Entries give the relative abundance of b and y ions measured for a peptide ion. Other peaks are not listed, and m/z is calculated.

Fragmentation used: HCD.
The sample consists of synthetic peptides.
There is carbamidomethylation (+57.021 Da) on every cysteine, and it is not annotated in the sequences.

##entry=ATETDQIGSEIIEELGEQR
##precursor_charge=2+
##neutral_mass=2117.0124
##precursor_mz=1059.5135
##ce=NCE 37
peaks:
173.092 [126] = b(2)
175.119 [600] = y(1)
303.178 [465] = y(2)
403.182 [145] = b(4)
489.242 [277] = y(4)
518.209 [87] = b(5)
602.326 [357] = y(5)
731.368 [300] = y(6)
860.411 [271] = y(7)
973.495 [379] = y(8)
1086.579 [338] = y(9)
1215.622 [141] = y(10)
1302.654 [113] = y(11)
1359.675 [1000] = y(12)
1472.759 [152] = y(13)
END

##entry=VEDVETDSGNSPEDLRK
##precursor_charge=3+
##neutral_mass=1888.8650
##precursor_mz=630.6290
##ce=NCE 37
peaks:
147.113 [824] = y(1)
229.118 [423] = b(2)
344.145 [367] = b(3)
379.214 [252] = y(6)(2+)
416.298 [850] = y(3)
551.778 [379] = y(10)(2+)
659.815 [262] = y(12)(2+)
757.420 [1000] = y(6)
844.452 [492] = y(7)
872.387 [339] = b(16)(2+)
1015.517 [349] = y(9)
1102.549 [240] = y(10)
1217.576 [213] = y(11)
1318.623 [237] = y(12)
END

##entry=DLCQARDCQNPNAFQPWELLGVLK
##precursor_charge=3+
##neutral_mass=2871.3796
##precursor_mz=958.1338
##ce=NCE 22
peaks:
147.113 [27] = y(1)
229.118 [17] = b(2)
260.197 [104] = y(2)
359.265 [18] = y(3)
389.149 [40] = b(3)
416.287 [133] = y(4)
517.208 [28] = b(4)
527.818 [300] = y(9)(2+)
529.371 [58] = y(5)
574.235 [32] = b(9)(2+)
588.245 [30] = b(5)
591.848 [69] = y(10)(2+)
631.256 [157] = b(10)(2+)
642.455 [48] = y(6)
665.382 [37] = y(11)(2+)
679.782 [36] = b(11)(2+)
736.804 [120] = b(12)(2+)
744.346 [36] = b(6)
771.497 [42] = y(7)
772.322 [578] = b(13)(2+)
806.448 [429] = y(14)(2+)
845.857 [244] = b(14)(2+)
863.470 [43] = y(15)(2+)
909.886 [287] = b(15)(2+)
957.577 [46] = y(8)
1019.403 [34] = b(8)
1054.630 [1000] = y(9)
1147.462 [106] = b(9)
1182.688 [222] = y(10)
1242.626 [23] = y(21)(2+)
1261.505 [390] = b(10)
1329.757 [197] = y(11)
1400.794 [60] = y(12)
1472.600 [17] = b(12)
1514.837 [25] = y(13)
1543.638 [41] = b(13)
1611.889 [63] = y(14)
1690.706 [26] = b(14)
1818.765 [20] = b(15)
END

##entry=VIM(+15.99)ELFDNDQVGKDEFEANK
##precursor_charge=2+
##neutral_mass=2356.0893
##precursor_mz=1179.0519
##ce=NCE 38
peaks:
147.113 [112] = y(1)
213.160 [472] = b(2)
261.156 [554] = y(2)
332.193 [331] = y(3)
360.195 [1000] = b(3)
461.235 [299] = y(4)
489.238 [633] = b(4)
602.322 [135] = b(5)
608.304 [294] = y(5)
737.346 [99] = y(6)
852.373 [145] = y(7)
1037.490 [591] = y(9)
1136.558 [141] = y(10)
END

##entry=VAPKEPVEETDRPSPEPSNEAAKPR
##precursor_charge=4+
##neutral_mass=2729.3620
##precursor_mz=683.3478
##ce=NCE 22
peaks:
236.156 [36] = y(4)(2+)
271.674 [212] = y(5)(2+)
272.172 [190] = y(2)
336.195 [60] = y(6)(2+)
393.217 [204] = y(7)(2+)
396.261 [28] = b(4)
400.267 [153] = y(3)
471.304 [275] = y(4)
485.259 [1000] = y(9)(2+)
512.595 [172] = b(14)(3+)
512.602 [172] = y(14)(3+)
525.303 [199] = b(5)
542.341 [397] = y(5)
584.627 [127] = y(16)(3+)
627.641 [201] = y(17)(3+)
641.823 [672] = y(12)(2+)
676.346 [167] = b(12)(2+)
690.349 [86] = y(13)(2+)
730.350 [226] = b(20)(3+)
736.029 [627] = y(20)(3+)
768.389 [73] = b(14)(2+)
768.400 [73] = y(14)(2+)
779.044 [218] = y(21)(3+)
785.426 [47] = y(7)
821.742 [78] = y(22)(3+)
854.093 [474] = y(23)(3+)
881.436 [564] = b(16)(2+)
969.511 [37] = y(9)
973.479 [103] = b(18)(2+)
1095.021 [59] = b(20)(2+)
END

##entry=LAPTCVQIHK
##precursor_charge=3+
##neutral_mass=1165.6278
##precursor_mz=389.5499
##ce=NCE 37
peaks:
142.589 [3] = y(2)(2+)
147.113 [271] = y(1)
185.128 [376] = b(2)
284.172 [1000] = y(2)
312.695 [4] = y(5)(2+)
383.229 [6] = b(4)
392.710 [52] = y(6)(2+)
397.256 [259] = y(3)
443.234 [40] = y(7)(2+)
491.761 [35] = y(8)(2+)
525.314 [137] = y(4)
527.279 [4] = y(9)(2+)
624.383 [196] = y(5)
784.413 [170] = y(6)
885.461 [221] = y(7)
END

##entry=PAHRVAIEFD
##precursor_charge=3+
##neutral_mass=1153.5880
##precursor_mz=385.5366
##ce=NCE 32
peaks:
134.045 [815] = y(1)
169.097 [90] = b(2)
231.632 [120] = b(4)(2+)
281.113 [93] = y(2)
281.166 [197] = b(5)(2+)
316.685 [1000] = b(6)(2+)
373.227 [250] = b(7)(2+)
437.748 [201] = b(8)(2+)
462.257 [94] = b(4)
561.326 [50] = b(5)
632.363 [375] = b(6)
745.447 [200] = b(7)
874.489 [248] = b(8)
END

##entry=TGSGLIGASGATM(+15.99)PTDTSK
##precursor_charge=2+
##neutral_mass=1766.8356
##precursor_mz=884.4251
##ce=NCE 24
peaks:
147.113 [100] = y(1)
335.193 [81] = y(3)
416.214 [145] = b(5)
529.298 [246] = b(6)
586.320 [90] = b(7)
648.320 [447] = y(6)
657.357 [99] = b(8)
744.389 [98] = b(9)
795.355 [148] = y(7)
896.403 [176] = y(8)
1024.462 [233] = y(10)
1111.494 [412] = y(11)
1182.531 [292] = y(12)
1239.552 [1000] = y(13)
1352.636 [293] = y(14)
END

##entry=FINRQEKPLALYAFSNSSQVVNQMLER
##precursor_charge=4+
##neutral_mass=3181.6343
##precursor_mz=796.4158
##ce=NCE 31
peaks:
175.119 [385] = y(1)
261.160 [119] = b(2)
304.162 [193] = y(2)
375.203 [31] = b(3)
417.246 [263] = y(3)
445.232 [26] = y(7)(2+)
458.754 [24] = b(7)(2+)
494.766 [20] = y(8)(2+)
507.280 [29] = b(8)(2+)
531.304 [52] = b(4)
548.286 [311] = y(4)
599.341 [99] = b(10)(2+)
655.883 [201] = b(11)(2+)
660.683 [81] = b(17)(3+)
676.345 [267] = y(5)
737.414 [146] = b(12)(2+)
772.933 [336] = b(13)(2+)
788.405 [285] = b(6)
790.388 [965] = y(6)
846.467 [166] = b(14)(2+)
889.456 [1000] = y(7)
889.983 [104] = b(15)(2+)
916.500 [259] = b(7)
947.005 [125] = b(16)(2+)
988.524 [492] = y(8)
990.521 [130] = b(17)(2+)
1034.036 [73] = b(18)(2+)
1098.066 [106] = b(19)(2+)
1116.583 [177] = y(9)
1126.637 [52] = b(9)
1147.600 [62] = b(20)(2+)
1197.674 [61] = b(10)
1203.615 [69] = y(10)
1290.647 [36] = y(11)
1310.758 [63] = b(11)
1473.821 [32] = b(12)
END

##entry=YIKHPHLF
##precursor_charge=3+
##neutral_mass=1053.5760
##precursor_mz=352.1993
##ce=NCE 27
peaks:
166.086 [1000] = y(1)
271.658 [55] = b(4)(2+)
277.155 [105] = b(2)
279.170 [140] = y(2)
325.674 [74] = y(5)(2+)
388.714 [218] = b(6)(2+)
389.722 [198] = y(6)(2+)
416.229 [263] = y(3)
446.264 [152] = y(7)(2+)
513.282 [382] = y(4)
650.341 [118] = y(5)
776.420 [91] = b(6)
END

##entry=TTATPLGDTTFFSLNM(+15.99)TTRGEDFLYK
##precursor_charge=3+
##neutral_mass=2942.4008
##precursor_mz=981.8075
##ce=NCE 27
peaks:
147.113 [77] = y(1)
203.103 [219] = b(2)
274.140 [134] = b(3)
310.176 [131] = y(2)
375.187 [288] = b(4)
570.329 [138] = y(4)
642.346 [35] = b(7)
685.356 [40] = y(5)
845.909 [73] = y(14)(2+)
919.443 [57] = y(15)(2+)
992.977 [58] = y(16)(2+)
1043.501 [55] = y(17)(2+)
1094.025 [109] = y(18)(2+)
1151.538 [42] = y(19)(2+)
1180.049 [233] = y(20)(2+)
1236.591 [135] = y(21)(2+)
1253.605 [401] = b(12)
1285.118 [1000] = y(22)(2+)
1335.641 [94] = y(23)(2+)
1371.160 [116] = y(24)(2+)
1603.778 [36] = y(13)
END

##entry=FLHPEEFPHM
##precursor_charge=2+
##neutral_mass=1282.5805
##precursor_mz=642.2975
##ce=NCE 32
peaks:
150.058 [16] = y(1)
261.160 [31] = b(2)
287.117 [248] = y(2)
384.170 [665] = y(3)
398.219 [838] = b(3)
443.692 [129] = y(7)(2+)
512.221 [427] = y(8)(2+)
531.238 [71] = y(4)
567.772 [54] = b(9)(2+)
660.281 [88] = y(5)
753.357 [115] = b(6)
789.324 [74] = y(6)
886.376 [1000] = y(7)
900.425 [316] = b(7)
997.478 [74] = b(8)
1023.435 [81] = y(8)
END